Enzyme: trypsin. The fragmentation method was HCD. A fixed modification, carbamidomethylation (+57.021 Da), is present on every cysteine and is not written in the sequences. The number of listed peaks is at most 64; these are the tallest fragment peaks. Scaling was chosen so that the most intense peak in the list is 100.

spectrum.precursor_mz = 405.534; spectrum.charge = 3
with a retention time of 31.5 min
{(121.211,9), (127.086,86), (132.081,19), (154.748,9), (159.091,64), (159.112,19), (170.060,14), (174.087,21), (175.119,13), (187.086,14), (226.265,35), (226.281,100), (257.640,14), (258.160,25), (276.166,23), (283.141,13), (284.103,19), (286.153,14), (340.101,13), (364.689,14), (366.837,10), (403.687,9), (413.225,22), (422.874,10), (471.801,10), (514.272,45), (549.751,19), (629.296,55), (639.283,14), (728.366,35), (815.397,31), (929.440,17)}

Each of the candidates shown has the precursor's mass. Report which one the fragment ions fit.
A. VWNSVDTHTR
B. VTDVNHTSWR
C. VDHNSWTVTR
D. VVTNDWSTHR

Answer: A (VWNSVDTHTR).

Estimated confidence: 99%
Peak annotations: 175.119 y1, 276.166 y2, 413.225 y3, 514.272 y4, 257.640 y4++, 629.296 y5, 728.366 y6, 364.689 y6++, 815.397 y7, 929.440 y8, 286.153 b2, 549.751 y9-NH3++, 258.160 a2, 159.091 immonium W